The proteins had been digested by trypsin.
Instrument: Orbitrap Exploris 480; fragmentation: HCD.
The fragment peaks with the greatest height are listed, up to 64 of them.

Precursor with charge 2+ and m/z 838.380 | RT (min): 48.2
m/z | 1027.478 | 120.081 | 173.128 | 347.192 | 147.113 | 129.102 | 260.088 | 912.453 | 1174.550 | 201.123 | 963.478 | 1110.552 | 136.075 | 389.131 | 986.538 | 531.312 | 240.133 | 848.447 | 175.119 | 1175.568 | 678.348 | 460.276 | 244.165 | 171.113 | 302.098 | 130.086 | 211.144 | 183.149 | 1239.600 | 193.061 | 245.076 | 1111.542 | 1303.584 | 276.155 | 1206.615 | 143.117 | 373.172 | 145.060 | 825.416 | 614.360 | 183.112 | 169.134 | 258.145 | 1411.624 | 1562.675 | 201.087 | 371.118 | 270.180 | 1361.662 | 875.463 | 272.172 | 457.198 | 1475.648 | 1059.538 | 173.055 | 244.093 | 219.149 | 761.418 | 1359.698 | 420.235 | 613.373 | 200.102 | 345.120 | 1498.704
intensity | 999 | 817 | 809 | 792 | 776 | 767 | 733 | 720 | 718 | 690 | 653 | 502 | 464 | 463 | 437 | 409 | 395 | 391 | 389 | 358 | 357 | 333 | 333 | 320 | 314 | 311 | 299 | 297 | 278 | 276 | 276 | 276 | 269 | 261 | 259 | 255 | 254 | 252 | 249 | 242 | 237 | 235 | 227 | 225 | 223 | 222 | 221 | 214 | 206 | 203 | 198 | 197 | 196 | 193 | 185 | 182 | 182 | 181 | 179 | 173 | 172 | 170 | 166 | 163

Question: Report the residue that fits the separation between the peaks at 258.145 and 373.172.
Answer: A difference of 115.027 is observed; it matches aspartate (D), residue mass 115.027.

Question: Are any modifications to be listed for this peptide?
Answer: Yes. On the peptide: oxidation on M10.

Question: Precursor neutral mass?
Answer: It is 1674.745 Da, since (m/z − 1.00728) × 2 gives that value.

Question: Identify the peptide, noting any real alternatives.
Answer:
* LSGDEFDSFM(+15.99)ALAEK (prob. 99%)

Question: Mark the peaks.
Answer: 120.08 imm(F); 129.10 y1-H2O+; 130.09 y1-NH3+; 145.06 SG internal; 147.11 y1+; 173.06 GD internal; 173.13 a2+; 183.11 b2-H2O+; 201.09 AE internal; 201.12 b2+; 240.13 b3-H2O+; 245.08 DE internal; 258.15 b3+; 260.09 SGD internal; 276.16 y2+; 302.10 GDE internal; 347.19 y3+; 373.17 b4+; 389.13 SGDE internal; 460.28 y4+; 531.31 y5+; 678.35 y6+; 761.42 y7-CH4SO+; 825.42 y7+; 848.45 y8-CH4SO+; 912.45 y8+; 963.48 y9-CH4SO+; 1027.48 y9+; 1110.55 y10-CH4SO+; 1174.55 y10+; 1303.58 y11+; 1475.65 y13+; 1562.68 y14+